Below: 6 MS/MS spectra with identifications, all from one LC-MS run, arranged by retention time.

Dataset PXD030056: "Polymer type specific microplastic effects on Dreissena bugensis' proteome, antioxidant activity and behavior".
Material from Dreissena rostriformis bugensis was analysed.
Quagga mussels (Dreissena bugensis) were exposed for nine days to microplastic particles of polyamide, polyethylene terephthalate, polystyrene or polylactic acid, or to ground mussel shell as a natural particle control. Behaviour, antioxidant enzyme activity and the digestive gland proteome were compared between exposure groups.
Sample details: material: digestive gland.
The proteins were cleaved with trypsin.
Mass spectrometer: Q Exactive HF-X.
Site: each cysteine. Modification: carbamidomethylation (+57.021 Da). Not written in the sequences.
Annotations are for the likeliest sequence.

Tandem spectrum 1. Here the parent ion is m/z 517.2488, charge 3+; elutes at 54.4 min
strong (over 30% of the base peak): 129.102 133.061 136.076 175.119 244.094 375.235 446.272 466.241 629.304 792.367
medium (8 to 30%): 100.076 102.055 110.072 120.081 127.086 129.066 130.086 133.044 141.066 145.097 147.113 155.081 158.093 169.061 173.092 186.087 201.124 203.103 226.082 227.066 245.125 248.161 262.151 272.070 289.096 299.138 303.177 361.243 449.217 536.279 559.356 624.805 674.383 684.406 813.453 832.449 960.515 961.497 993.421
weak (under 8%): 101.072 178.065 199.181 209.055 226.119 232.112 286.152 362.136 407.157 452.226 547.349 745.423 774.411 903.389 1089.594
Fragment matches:
y(1): 147.113
y(2): 248.161
y(3): 361.243
y(5): 547.349
y(6): 684.406
y(7): 813.453
y(8): 960.515
y(10)^2: 624.805
b(2): 173.092
y(1)-H2O: 129.102
y(1)-NH3: 130.086
y(9)-NH3^2: 536.279
b(2)-H2O: 155.081
a(2): 145.097
imm. Q: 101.072
imm. E: 102.055
imm. H: 110.072
imm. F: 120.081
imm. C(cam): 133.044
Suggested sequence: ATECQFEHSVITK - 99%
Calculated monoisotopic mass: 1548.7242 Da; Error: +0.2 ppm; Intensity explained: 24%; Measured neutral mass: 1548.725 Da
Probably co-isolated: ANYNKESADLALSR, 3+, precursor 517.93. Ions: y(1) 175.119, b(2) 186.087, y(2) 262.151, y(3) 375.235, y(4) 446.272, y(5) 559.356, y(6) 674.383, y(7) 745.423, y(8) 832.449, y(9) 961.497, b(9) 993.421, y(10) 1089.594

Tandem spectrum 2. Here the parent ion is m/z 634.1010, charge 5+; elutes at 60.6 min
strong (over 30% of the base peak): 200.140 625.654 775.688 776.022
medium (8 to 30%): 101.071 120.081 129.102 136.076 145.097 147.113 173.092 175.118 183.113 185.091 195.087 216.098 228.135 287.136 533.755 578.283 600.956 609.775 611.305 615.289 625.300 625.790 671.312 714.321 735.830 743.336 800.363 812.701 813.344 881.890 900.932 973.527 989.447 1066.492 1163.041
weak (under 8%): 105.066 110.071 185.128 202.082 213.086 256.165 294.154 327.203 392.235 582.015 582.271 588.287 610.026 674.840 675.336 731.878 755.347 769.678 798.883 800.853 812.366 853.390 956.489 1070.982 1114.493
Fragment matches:
y(1): 175.118
y(10)^2: 578.283
y(12)^2: 671.312
y(13)^2: 735.830
y(14)^2: 800.363
y(15)^2: 881.890
y(17)^2: 989.447
y(18)^2: 1070.982
y(18)^3: 714.321
y(19)^2: 1114.493
y(19)^3: 743.336
y(20)^2: 1163.041
y(20)^3: 775.688
b(2): 173.092
b(3): 287.136
a(2): 145.097
imm. Q: 101.071
imm. H: 110.071
imm. Y: 136.076
y(20)^3 M+1: 776.022
Suggested sequence: TANINLSQPSYSKYEEADDRGNVSHQSR - 90%
Calculated monoisotopic mass: 3165.4711 Da; Error: -0.8 ppm; Intensity explained: 40%; Measured neutral mass: 3165.469 Da

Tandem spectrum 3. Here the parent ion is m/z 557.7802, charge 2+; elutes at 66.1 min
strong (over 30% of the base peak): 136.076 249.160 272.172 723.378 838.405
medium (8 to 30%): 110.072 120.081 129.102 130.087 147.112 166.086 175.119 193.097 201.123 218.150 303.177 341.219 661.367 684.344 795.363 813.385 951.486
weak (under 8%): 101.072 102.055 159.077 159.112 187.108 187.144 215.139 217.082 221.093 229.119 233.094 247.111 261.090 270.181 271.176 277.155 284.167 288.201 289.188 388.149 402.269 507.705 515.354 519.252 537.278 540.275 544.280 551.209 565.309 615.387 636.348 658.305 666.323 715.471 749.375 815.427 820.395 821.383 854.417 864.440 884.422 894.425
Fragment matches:
y(1): 175.119
y(2): 288.201
y(4): 565.309
y(5): 636.348
y(6): 723.378
y(7): 838.405
y(8): 951.486
b(2): 277.155
y(2)-NH3: 271.176
y(7)-H2O: 820.395
y(7)-NH3: 821.383
a(2): 249.160
internal SA: 159.077
internal ID-CO: 201.123
internal ID: 229.119
internal DSAN: 388.149
imm. Y: 136.076
Suggested sequence: YIDSANYIR - 99%
Calculated monoisotopic mass: 1113.5455 Da; Error: +0.3 ppm; Intensity explained: 48%; Measured neutral mass: 1113.546 Da

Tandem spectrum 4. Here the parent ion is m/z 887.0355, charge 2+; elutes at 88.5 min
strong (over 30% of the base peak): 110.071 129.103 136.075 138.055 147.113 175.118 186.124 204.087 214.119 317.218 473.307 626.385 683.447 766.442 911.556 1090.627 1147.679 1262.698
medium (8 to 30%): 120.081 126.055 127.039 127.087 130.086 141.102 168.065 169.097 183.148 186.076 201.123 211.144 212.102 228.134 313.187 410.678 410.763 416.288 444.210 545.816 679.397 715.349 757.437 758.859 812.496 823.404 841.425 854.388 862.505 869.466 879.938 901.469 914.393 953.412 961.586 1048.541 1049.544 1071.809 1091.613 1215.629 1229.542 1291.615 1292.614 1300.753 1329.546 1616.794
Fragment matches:
y(1): 147.113
y(3): 317.218
y(4): 416.288
y(5): 473.307
y(7): 683.447
y(8): 812.496
y(9): 911.556
y(11): 1147.679
y(12): 1262.698
y(15)^2: 766.442
b(6): 626.385
b(8): 862.505
b(9): 961.586
b(10): 1090.627
b(10)^2: 545.816
b(12): 1300.753
b(13)^2: 679.397
b(15)^2: 757.437
y(1)-H2O: 129.103
y(1)-NH3: 130.086
internal GVG: 214.119
imm. H: 110.071
Suggested sequence: KIGLVDHVVEPIGVGIK - 99%
Calculated monoisotopic mass: 1772.0560 Da; Error: +0.2 ppm; Intensity explained: 46%; Measured neutral mass: 1772.056 Da

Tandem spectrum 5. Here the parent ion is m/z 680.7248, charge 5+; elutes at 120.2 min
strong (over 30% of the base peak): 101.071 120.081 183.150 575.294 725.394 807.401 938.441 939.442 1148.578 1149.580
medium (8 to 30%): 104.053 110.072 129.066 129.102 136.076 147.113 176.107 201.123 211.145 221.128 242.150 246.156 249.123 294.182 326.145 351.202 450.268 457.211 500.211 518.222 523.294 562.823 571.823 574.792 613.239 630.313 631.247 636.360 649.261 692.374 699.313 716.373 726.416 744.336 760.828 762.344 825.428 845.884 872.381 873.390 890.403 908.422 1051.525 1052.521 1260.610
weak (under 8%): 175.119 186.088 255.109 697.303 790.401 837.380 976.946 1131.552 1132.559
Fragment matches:
y(1): 175.119
y(6): 725.394
y(10)^2: 562.823
y(11)^2: 636.360
y(12)^2: 716.373
b(13)^2: 760.828
b(15)^2: 845.884
b(15)-NH3^2: 837.380
imm. Q: 101.071
imm. M: 104.053
imm. H: 110.072
imm. F: 120.081
Suggested sequence: EGSSHNWQHITDQIGMFCFTGLKPPQVER - 90%
Calculated monoisotopic mass: 3398.5925 Da; Error: -1.4 ppm; Intensity explained: 19%; Measured neutral mass: 3398.588 Da
Probably co-isolated: AGGSASSMLQPLMDNQVGFK, 3+, precursor 680.00. Ions: b(2) 129.066, y(1) 147.113, b(3) 186.088, y(2) 294.182, y(3) 351.202, y(4) 450.268, b(7) 518.222, b(8) 649.261, y(6) 692.374, b(9) 762.344, y(7) 807.401, b(10) 890.403, y(8) 938.441, y(9) 1051.525, y(10) 1148.578

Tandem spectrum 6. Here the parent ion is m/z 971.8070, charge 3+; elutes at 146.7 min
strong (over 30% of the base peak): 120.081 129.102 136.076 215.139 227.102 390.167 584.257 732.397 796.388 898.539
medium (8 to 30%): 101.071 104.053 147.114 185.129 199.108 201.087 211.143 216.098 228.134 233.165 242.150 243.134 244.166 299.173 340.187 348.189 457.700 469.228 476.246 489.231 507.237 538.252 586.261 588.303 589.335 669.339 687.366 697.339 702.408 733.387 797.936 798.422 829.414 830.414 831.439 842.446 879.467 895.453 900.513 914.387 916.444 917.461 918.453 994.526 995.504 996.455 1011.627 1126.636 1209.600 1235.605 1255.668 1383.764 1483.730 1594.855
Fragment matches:
y(1): 147.114
y(4): 586.261
y(6): 796.388
y(7): 895.453
y(8): 994.526
b(2): 216.098
b(9): 914.387
y(1)-H2O: 129.102
b(10)-NH3: 996.455
internal AVA: 242.150
internal QAV: 299.173
internal PEY: 390.167
internal PEYV: 489.231
internal PEYVV: 588.303
internal PEYVVV: 687.366
imm. Q: 101.071
imm. M: 104.053
imm. F: 120.081
imm. Y: 136.076
Suggested sequence: NTNEQGAQAVAEAFPEYVVVPLYM[Oxidation]EK - 90%
Calculated monoisotopic mass: 2912.3902 Da; Error: +3.1 ppm; Intensity explained: 33%; Measured neutral mass: 2912.399 Da